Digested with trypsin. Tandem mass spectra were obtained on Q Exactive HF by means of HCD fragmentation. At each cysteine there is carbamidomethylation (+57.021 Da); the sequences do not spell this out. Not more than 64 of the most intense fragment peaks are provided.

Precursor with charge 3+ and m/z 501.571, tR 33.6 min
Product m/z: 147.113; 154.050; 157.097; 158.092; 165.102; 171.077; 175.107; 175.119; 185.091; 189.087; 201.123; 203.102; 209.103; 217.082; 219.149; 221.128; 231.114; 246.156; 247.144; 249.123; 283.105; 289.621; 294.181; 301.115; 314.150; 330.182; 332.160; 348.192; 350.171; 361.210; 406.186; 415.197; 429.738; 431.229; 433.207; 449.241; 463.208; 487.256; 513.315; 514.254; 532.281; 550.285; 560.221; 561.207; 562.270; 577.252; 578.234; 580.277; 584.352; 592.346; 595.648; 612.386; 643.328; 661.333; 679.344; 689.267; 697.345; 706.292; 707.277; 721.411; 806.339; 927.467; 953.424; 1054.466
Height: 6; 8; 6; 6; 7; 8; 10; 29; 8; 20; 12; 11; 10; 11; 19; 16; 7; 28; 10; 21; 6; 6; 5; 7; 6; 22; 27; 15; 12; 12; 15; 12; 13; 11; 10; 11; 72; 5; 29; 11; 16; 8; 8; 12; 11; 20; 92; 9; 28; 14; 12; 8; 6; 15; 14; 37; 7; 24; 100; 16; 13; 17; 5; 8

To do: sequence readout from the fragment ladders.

The precursor has m/z 501.571 and charge 3+, which gives a neutral mass of 1501.691 Da.

y series (read from the C-terminus; start 19.018, water plus a proton):
y1 175.119: +156.101 = R
y2 246.156: +71.037 = A
y3 406.186: +160.030 = C(+57.02)
y4 463.208: +57.022 = G
y5 578.234: +115.026 = tentatively D
y6 707.277: +129.043 = E
y7 806.339: +99.062 = V
y9 1054.466: +248.127 = a gap, perhaps F + T
What remains between the final y ion and the whole peptide (MH+)? 448.23 = an unassigned stretch

b ladder, read from the N-terminal end, beginning with a proton (1.007):
b2 203.102: +202.095 = a gap, perhaps A + M, or T + T
b3 350.171: +147.069 = F
b4 449.241: +99.070 = V
b5 550.285: +101.044 = T

Joining the ladders at b 550.285 and y 806.339: 147.08 = F

Combined: [gap 202.095]FVTFVE[gap 115.026]GCAR. These steps give only the mass of each gap.

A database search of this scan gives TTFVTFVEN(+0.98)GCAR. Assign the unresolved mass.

The gap of 202.095 is TT, calculated 202.095.
The gap of 115.026 is N(+0.98), calculated 115.027.
The peptide's calculated mass is 1501.687 Da.

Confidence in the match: 0.99
Ions assigned: 158.092 [y1-NH3], 175.107 [a2], 175.119 [y1], 185.091 [b2-H2O], 201.123 [int(VT)], 203.102 [b2], 219.149 [int(FV-CO)], 221.128 [int(TF-CO)], 231.114 [int(TF-H2O)], 246.156 [y2], 247.144 [int(FV)], 249.123 [int(TF)], 289.621 [y5 2+], 330.182 [int(TFV-H2O)], 332.160 [b3-H2O], 348.192 [int(TFV)], 350.171 [b3], 406.186 [y3], 431.229 [b4-H2O], 449.241 [b4], 463.208 [y4], 532.281 [b5-H2O], 550.285 [b5], 561.207 [y5-NH3], 578.234 [y5], 679.344 [b6-H2O], 689.267 [y6-H2O], 707.277 [y6], 806.339 [y7], 1054.466 [y9]